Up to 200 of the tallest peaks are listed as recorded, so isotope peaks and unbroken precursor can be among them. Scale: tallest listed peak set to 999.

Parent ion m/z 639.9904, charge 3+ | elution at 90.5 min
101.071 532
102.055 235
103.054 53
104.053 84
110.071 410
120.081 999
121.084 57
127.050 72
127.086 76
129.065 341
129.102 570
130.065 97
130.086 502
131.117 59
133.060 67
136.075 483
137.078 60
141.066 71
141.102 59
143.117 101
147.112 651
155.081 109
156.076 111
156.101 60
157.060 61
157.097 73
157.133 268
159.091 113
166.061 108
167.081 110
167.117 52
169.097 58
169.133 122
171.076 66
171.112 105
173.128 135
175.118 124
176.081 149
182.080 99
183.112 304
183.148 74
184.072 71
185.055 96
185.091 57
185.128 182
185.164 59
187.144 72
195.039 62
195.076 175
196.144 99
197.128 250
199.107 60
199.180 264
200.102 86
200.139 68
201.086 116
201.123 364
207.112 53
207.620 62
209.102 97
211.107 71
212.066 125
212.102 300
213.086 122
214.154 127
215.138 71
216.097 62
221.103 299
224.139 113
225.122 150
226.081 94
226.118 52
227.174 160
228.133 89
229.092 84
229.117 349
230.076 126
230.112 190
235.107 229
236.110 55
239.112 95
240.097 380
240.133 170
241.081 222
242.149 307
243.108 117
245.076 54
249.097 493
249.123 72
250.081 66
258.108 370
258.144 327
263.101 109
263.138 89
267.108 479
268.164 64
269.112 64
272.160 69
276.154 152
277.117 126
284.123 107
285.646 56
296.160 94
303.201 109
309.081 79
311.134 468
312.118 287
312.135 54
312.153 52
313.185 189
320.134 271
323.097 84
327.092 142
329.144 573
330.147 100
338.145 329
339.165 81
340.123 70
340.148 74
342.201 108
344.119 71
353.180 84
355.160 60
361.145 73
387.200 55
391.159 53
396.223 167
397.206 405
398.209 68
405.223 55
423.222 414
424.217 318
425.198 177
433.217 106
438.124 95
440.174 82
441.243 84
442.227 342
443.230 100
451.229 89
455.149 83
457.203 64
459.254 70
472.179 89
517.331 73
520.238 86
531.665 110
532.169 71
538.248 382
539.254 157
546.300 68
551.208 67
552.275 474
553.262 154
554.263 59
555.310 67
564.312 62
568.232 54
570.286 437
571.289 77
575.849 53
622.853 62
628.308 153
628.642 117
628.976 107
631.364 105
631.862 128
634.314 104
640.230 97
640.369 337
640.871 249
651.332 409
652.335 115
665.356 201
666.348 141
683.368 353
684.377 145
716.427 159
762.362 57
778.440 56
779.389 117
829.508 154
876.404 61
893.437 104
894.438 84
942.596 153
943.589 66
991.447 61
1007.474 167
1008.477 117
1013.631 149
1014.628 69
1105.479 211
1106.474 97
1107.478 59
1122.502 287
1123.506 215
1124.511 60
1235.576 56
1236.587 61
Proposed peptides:
1) QEAIQLLDNNQLDFEK [99%]
Modified residues: none
Calculated mass: 1916.9480 Da
Precursor error: +0.7 ppm
Intensity explained: 53%
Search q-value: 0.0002
Precursor neutral mass: 1916.949 Da
Stretches of unproven order: Q1-E2
Fragment annotation: a1 at 101.071, immonium E at 102.055, immonium F at 120.081, immonium F M+1 at 121.084, y1-H2O at 129.102, y1-NH3 at 130.086, y1 at 147.112, AI-CO internal at 157.133, AI internal at 185.128, LL-CO internal at 199.180, EA internal at 201.086, LD-CO internal at 201.123, IQ-CO internal at 214.154, LL internal at 227.174, NN internal at 229.092, LD internal at 229.117, DN internal at 230.076, a2 at 230.112, DF-CO internal at 235.107, DF-CO internal M+1 at 236.110, b2-H2O at 240.097, b2-NH3 at 241.081, IQ internal at 242.149, NQ internal at 243.108, FE-CO internal at 249.123, b2 at 258.108, y2-H2O at 258.144, DF internal at 263.101, y2 at 276.154, FE internal at 277.117, b3-H2O at 311.134, b3-NH3 at 312.118, b3-H2O M+1 at 312.135, AIQ internal at 313.185, b3 at 329.144, b3 M+1 at 330.147, LLD internal at 342.201, DNN internal at 344.119, y3 at 423.222, b4-H2O at 424.217, b4-NH3 at 425.198, b4 at 442.227, b4 M+1 at 443.230, LDNN internal at 457.203, DNNQ internal at 472.179, y4-H2O at 520.238, y4 at 538.248, y4 M+1 at 539.254, b5-H2O at 552.275, b5-NH3 at 553.262, b5-NH3 M+1 at 554.263, b5 at 570.286, b5 M+1 at 571.289, prec-NH3^3 at 634.314, y5 at 651.332, y5 M+1 at 652.335, b6-H2O at 665.356, b6-NH3 at 666.348, b6 at 683.368, b6 M+1 at 684.377, y6-NH3 at 762.362, b7-H2O at 778.440, y6 at 779.389, y7-NH3 at 876.404, y7 at 893.437, y7 M+1 at 894.438, y8 at 1007.474, y8 M+1 at 1008.477, y9-NH3 at 1105.479, y9-NH3 M+1 at 1106.474, y9-NH3 M+2 at 1107.478, y9 at 1122.502, y9 M+1 at 1123.506, y9 M+2 at 1124.511, y10 at 1235.576, y10 M+1 at 1236.587
Probable second peptide in the scan: EHALLAQTLGVK/2 at m/z 640.37, with b2 at 267.108, y3 at 303.201, b3 at 338.145, b4 at 451.229, y5 at 517.331, b5 at 564.312, y7 at 716.427, y8 at 829.508, y9 at 942.596, y10 at 1013.631

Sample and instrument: Organism: Brugia malayi. Conditions of this sample: material: microfilariae; time: microfilariae; treatment: PNGase F deglycosylation in 18O water; extract: total tryptic peptides (no enrichment). The proteins had been digested by trypsin. The instrument in this experiment was Q Exactive; ions were fragmented by HCD.